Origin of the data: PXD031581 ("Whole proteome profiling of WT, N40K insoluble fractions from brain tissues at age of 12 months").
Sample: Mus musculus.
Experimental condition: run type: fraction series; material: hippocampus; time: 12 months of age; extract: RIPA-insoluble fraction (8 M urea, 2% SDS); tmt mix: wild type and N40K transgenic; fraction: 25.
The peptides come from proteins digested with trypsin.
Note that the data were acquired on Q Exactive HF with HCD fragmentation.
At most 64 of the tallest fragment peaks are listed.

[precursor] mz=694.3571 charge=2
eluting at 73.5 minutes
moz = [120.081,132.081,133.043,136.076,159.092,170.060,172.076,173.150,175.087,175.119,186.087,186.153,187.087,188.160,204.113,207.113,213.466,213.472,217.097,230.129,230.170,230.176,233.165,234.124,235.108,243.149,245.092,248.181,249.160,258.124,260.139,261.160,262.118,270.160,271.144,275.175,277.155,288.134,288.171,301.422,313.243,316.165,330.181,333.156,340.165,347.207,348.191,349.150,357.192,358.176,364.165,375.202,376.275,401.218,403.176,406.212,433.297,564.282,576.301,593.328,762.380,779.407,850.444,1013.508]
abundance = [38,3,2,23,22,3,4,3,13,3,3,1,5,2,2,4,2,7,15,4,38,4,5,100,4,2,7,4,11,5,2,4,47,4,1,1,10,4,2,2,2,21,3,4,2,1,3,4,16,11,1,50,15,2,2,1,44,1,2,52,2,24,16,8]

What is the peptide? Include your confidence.
1. NFLYAWC(+57.02)GK(+229.16), confident, 99%

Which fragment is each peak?
F immonium (120.081) | C(cam) immonium (133.043) | Y immonium (136.076) | W immonium (159.092) | internal YA-CO (207.113) | internal AW-CO (230.129) | whole tag (230.170) | internal FL-CO (233.165) | a2 (234.124) | internal YA (235.108) | b2-NH3 (245.092) | internal LY-CO (249.160) | internal AW (258.124) | internal FL (261.160) | b2 (262.118) | internal LY (277.155) | a3 (347.207) | internal LYA (348.191) | b3-H2O (357.192) | b3-NH3 (358.176) | b3 (375.202) | y1 (376.275) | y2 (433.297) | y3-NH3 (576.301) | y3 (593.328) | y4-NH3 (762.380) | y4 (779.407) | y5 (850.444) | y6 (1013.508)

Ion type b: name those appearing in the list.
b2 and b3.